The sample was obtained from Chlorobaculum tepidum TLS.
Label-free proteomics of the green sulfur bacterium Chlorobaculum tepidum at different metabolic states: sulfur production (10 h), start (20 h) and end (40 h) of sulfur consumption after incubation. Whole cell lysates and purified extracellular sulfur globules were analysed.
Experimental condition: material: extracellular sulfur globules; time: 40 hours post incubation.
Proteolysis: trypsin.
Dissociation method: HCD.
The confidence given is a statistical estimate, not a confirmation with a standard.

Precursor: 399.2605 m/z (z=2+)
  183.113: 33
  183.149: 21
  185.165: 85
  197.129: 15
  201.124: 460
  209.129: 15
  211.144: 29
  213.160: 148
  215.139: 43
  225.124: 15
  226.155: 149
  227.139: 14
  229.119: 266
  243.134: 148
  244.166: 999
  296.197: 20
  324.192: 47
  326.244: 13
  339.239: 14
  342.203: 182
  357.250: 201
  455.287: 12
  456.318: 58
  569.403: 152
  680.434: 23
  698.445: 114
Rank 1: VELVLPK (confidence 99%)
PTMs: none
Chemical formula: C38H68N8O10
Calculated mass: 796.5058 Da
Backbone bonds with an ion: 5 of 6
Protein match: Transcription termination/antitermination protein NusA (nusA, Q8KFT2)
Location: 185-191
Species: Chlorobaculum tepidum
Order not shown by the fragments: P6-K7
Matched peaks:
  183.113: 33 (?)
  183.149: 21 (int LP-CO)
  185.165: 85 (int LV-CO)
  197.129: 15 (?)
  201.124: 460 (a2)
  209.129: 15 (?)
  211.144: 29 (int LP)
  213.160: 148 (int LV)
  215.139: 43 (int EL-CO)
  225.124: 15 (int EL-H2O)
  226.155: 149 (y2-H2O)
  227.139: 14 (y2-NH3)
  229.119: 266 (b2)
  243.134: 148 (int EL)
  244.166: 999 (y2)
  296.197: 20 (?)
  324.192: 47 (b3-H2O)
  326.244: 13 (int LVL)
  339.239: 14 (y3-H2O)
  342.203: 182 (b3)
  357.250: 201 (y3)
  455.287: 12 (int ELVL)
  456.318: 58 (y4)
  569.403: 152 (y5)
  680.434: 23 (y6-H2O)
  698.445: 114 (y6)